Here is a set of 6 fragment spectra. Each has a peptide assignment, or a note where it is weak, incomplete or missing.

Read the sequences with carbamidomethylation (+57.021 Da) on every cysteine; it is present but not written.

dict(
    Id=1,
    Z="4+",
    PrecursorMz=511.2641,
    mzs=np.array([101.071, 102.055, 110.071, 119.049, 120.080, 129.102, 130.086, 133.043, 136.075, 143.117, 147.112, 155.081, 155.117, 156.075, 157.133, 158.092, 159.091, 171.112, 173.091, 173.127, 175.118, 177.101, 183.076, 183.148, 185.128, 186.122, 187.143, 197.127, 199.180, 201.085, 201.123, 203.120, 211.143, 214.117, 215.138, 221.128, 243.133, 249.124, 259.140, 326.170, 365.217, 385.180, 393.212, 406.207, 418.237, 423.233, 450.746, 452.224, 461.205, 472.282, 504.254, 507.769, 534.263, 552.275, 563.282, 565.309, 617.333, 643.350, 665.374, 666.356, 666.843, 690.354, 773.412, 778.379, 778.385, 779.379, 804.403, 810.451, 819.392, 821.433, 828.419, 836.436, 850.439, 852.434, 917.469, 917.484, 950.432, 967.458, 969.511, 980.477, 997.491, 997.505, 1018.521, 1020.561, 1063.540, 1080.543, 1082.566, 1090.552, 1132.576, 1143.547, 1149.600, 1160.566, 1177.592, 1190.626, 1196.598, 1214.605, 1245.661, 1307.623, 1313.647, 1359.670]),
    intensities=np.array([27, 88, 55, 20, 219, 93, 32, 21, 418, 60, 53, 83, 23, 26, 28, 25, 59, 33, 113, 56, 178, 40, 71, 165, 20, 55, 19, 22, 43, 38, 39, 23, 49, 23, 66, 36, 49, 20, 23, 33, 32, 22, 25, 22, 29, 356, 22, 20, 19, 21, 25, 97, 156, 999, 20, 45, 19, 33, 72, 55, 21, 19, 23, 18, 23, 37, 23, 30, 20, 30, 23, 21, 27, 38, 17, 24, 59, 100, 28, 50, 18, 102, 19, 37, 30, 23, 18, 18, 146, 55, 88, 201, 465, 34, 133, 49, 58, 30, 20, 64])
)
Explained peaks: 175.118 y1 +R, 423.233 y3 +FT, 552.275 y4 +E, 828.419 y6 +YI, 201.085 b2 +EA, 1214.605 b11, 158.092 y1-NH3, 259.140 y2-NH3, 406.207 y3-NH3, 534.263 y4-H2O, 183.076 b2-H2O, 393.212 b4-H2O, 1082.566 b10-H2O, 1196.598 b11-H2O, 1359.670 b12-H2O, 102.055 a1, 173.091 a2, 183.148 int PI-CO, 186.122 int KG, 211.143 int PI, 215.138 int IE-CO, 221.128 int FT-CO, 243.133 int IE, 249.124 int FT, 326.170 int PID, 120.080 imm F, 136.075 imm Y
Matches:
* EAPIDKKGNFNYIEFTR - 90%
Formula: C93H140N24O28
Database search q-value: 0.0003

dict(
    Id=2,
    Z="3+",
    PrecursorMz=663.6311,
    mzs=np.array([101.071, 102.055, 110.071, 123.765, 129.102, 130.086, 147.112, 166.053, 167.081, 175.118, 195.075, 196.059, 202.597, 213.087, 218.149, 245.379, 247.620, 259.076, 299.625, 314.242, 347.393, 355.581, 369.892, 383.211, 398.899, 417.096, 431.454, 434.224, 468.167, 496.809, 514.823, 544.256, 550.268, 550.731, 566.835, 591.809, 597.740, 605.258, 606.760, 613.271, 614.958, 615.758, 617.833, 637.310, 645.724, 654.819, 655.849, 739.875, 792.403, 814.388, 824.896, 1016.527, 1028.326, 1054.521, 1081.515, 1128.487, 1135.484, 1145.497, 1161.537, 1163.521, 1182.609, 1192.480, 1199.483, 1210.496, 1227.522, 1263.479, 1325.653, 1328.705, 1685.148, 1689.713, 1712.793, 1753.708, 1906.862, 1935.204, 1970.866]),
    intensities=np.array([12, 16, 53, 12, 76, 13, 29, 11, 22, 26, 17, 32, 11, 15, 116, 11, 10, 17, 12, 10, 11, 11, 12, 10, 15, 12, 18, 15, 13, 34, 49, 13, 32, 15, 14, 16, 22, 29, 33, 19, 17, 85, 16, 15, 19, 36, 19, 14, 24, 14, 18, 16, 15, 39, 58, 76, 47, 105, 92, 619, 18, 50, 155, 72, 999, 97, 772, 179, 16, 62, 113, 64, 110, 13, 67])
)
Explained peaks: 147.112 y1 +K, 218.149 y2 +A, 434.224 y4 +TD, 792.403 y7 +ETK, 617.833 y11^2, 739.875 y13^2 +DE, 1712.793 y15 +SM(+15.99), 129.102 y1-H2O, 130.086 y1-NH3, 213.087 b2-CH4SO, 259.076 b2-H2O, 1753.708 b15-H2O, 102.055 a1, 101.071 imm Q
Matches:
* EM(+15.99)SM(+15.99)DESKQVETKTDAK - 90%
Formula: C78H133N21O35S2
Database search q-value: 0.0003

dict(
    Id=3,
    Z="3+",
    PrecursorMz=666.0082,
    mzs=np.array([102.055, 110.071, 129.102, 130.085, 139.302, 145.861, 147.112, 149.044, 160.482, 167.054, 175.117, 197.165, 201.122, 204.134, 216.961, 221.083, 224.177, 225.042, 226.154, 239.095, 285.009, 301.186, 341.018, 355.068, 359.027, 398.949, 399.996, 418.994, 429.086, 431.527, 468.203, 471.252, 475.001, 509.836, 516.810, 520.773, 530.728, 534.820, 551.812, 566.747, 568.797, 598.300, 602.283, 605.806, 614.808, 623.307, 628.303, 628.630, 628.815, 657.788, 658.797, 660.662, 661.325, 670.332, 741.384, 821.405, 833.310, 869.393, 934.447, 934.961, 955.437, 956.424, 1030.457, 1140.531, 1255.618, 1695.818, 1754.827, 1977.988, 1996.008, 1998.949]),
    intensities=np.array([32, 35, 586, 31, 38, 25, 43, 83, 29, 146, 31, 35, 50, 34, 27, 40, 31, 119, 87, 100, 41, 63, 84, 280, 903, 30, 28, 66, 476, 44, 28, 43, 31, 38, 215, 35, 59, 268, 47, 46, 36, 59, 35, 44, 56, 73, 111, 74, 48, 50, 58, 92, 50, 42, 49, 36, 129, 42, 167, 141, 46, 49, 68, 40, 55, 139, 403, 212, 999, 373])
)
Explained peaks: 147.112 y1 +K, 204.134 y2 +G, 301.186 y3 +P, 1255.618 y11, 1754.827 y16, 934.447 y17^2 +L, 623.307 y17^3, 471.252 b4, 741.384 b7 +AQA, 670.332 b12^2, 1695.818 b15 +NNK, 129.102 y1-H2O, 130.085 y1-NH3, 869.393 y16-NH3^2, 224.177 b2-H2O, 821.405 b8-NH3, 661.325 b12-H2O^2, 1996.008 p, 102.055 imm E
Matches:
* KLNDAQAPKEEDNNKPGK - 90%
Formula: C83H138N26O31
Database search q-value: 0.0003

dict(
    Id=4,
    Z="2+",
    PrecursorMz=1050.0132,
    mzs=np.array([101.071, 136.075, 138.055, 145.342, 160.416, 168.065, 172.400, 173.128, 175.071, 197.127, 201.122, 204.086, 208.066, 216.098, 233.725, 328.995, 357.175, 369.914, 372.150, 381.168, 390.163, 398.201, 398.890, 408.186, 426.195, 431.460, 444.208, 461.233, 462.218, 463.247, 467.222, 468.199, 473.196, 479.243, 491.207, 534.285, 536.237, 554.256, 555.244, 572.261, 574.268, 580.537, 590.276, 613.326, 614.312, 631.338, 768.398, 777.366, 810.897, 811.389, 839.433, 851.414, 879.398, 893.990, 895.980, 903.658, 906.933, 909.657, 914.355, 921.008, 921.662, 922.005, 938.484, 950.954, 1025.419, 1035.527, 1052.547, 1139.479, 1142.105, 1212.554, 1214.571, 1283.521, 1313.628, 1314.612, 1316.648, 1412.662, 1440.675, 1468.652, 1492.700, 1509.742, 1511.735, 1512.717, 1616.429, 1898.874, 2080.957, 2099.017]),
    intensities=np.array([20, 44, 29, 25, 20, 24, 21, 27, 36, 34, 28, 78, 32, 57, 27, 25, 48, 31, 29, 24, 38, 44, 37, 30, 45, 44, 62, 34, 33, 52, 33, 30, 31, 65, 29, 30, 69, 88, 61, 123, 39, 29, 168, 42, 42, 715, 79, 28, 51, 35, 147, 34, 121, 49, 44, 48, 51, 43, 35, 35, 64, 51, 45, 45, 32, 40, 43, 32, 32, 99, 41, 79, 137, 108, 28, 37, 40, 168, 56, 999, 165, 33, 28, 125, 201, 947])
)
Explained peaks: no assignments
Matches: none found

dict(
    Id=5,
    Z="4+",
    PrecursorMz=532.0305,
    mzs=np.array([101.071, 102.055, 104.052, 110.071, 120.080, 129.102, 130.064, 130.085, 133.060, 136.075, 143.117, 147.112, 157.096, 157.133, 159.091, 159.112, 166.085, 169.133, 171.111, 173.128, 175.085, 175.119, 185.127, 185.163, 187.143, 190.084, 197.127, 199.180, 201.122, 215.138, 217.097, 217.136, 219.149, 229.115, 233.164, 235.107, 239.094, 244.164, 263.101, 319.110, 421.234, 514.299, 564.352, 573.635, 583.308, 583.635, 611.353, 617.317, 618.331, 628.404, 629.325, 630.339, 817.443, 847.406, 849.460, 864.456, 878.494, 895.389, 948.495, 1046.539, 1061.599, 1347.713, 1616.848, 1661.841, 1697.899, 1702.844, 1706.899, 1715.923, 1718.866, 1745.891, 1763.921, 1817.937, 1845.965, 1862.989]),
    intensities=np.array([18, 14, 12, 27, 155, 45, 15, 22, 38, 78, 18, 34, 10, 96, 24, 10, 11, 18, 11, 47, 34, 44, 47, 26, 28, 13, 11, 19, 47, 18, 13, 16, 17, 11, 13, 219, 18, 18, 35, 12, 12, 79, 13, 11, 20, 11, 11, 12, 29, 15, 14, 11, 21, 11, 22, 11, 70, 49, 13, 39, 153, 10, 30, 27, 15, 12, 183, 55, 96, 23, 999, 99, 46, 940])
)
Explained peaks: no assignments
Matches: no reliable match

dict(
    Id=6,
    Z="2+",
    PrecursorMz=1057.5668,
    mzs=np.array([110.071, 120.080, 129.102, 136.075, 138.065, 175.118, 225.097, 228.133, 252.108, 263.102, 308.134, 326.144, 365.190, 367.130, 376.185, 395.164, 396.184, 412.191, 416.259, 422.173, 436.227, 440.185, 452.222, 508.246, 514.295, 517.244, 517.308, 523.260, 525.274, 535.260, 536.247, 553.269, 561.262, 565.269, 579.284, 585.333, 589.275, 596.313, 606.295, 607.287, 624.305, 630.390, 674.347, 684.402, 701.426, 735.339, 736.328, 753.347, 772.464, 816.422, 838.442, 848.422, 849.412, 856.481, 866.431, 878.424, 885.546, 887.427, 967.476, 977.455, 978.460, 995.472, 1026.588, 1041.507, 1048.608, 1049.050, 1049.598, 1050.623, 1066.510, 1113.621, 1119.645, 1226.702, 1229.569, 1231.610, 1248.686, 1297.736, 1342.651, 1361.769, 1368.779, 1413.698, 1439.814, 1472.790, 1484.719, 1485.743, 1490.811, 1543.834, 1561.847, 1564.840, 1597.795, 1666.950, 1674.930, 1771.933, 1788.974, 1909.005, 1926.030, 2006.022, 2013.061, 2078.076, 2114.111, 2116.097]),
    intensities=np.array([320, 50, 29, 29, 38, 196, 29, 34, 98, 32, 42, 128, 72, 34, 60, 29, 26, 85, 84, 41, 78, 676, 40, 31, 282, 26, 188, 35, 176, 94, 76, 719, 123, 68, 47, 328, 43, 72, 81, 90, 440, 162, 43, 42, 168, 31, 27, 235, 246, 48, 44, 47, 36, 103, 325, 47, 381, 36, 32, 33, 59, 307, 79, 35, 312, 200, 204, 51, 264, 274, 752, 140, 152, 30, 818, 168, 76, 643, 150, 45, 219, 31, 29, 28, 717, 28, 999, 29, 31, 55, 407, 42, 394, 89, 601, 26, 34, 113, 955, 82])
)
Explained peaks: 175.118 y1 +R, 416.259 y3 +QL, 517.308 y4 +T, 630.390 y5 +L, 701.426 y6 +A, 772.464 y7 +A, 885.546 y8 +L, 1048.608 y9 +Y, 1119.645 y10 +A, 1248.686 y11 +E, 1361.769 y12 +L, 1490.811 y13 +E, 1561.847 y14 +A, 1674.930 y15 +L, 1788.974 y16 +N, 1926.030 y17 +H, 2013.061 y18 +S, 326.144 b3 +TSH, 440.185 b4 +N, 553.269 b5 +L, 624.305 b6 +A, 753.347 b7 +E, 866.431 b8 +L, 995.472 b9 +E, 1066.510 b10 +A, 1229.569 b11 +Y, 1342.651 b12 +L, 1413.698 b13 +A, 1484.719 b14 +A, 684.402 y6-NH3, 1472.790 y13-H2O, 1543.834 y14-H2O, 1771.933 y16-NH3, 1909.005 y17-NH3, 308.134 b3-H2O, 422.173 b4-H2O, 535.260 b5-H2O, 536.247 b5-NH3, 606.295 b6-H2O, 735.339 b7-H2O, 736.328 b7-NH3, 848.422 b8-H2O, 849.412 b8-NH3, 977.455 b9-H2O, 412.191 a4, 525.274 a5, 596.313 a6, 967.476 a9, 1049.050 p-NH3^2, 2114.111 p, 225.097 int SH, 228.133 int NL, 252.108 int HN, 365.190 int HNL, 436.227 int HNLA, 452.222 int SHNL, 110.071 imm H, 136.075 imm Y
Matches:
* TSHNLAELEAYLAALTQLR - 99%
Formula: C93H152N26O30
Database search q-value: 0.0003

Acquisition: The sample was sourced from Homo sapiens. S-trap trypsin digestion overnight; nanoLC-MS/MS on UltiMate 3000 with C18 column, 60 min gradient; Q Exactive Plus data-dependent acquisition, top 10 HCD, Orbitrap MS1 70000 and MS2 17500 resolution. The proteins were cleaved with trypsin. Fragment m/z values are singly charged equivalents where a charge could be assigned, and as recorded otherwise.